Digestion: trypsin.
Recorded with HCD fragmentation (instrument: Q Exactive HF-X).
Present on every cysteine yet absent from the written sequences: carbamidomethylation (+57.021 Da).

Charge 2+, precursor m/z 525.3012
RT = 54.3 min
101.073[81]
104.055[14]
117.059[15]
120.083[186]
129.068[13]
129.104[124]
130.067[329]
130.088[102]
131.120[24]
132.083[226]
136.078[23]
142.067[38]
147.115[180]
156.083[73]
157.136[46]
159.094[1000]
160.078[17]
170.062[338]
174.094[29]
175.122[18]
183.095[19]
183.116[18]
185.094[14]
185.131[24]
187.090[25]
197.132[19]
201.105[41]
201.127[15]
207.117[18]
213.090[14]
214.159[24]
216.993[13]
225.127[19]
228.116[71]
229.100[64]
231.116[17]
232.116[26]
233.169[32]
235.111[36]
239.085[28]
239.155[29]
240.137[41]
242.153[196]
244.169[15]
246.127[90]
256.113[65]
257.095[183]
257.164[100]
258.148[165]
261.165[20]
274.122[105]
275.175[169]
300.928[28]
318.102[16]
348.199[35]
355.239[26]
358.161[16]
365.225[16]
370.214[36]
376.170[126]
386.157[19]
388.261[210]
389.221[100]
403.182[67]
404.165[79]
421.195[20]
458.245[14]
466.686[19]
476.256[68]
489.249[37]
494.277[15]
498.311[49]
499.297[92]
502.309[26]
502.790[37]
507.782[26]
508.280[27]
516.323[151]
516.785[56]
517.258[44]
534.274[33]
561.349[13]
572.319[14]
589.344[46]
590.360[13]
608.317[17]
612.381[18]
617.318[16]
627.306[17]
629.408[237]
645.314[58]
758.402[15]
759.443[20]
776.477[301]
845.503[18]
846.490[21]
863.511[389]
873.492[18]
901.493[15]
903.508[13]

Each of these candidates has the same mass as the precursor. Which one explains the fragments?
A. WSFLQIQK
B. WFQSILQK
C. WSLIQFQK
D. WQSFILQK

A = WSFLQIQK. Matched b and y ion counts: 10 for A, 4 for B, 5 for C and 4 for D.

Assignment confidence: almost certain
Interpreted peaks:
101.073: imm. Q
120.083: imm. F
129.104: y1-H2O
130.088: y1-NH3
147.115: y1
159.094: imm. W
207.117: int. SF-CO
214.159: int. LQ-CO
233.169: int. FL-CO
235.111: int. SF
242.153: int. LQ
246.127: a2
256.113: b2-H2O
257.164: y2-H2O
258.148: y2-NH3
261.165: int. FL
274.122: b2
275.175: y2
348.199: int. SFL
355.239: int. LQI
370.214: int. QIQ
388.261: y3
389.221: int. FLQ
403.182: b3-H2O
421.195: b3
476.256: int. SFLQ
498.311: y4-H2O
499.297: y4-NH3
502.309: int. FLQI
516.323: y4
516.785: parent-NH3^2
534.274: b4
612.381: y5-NH3
629.408: y5
645.314: b5-NH3
758.402: b6-NH3
776.477: y6
845.503: y7-H2O
846.490: y7-NH3
863.511: y7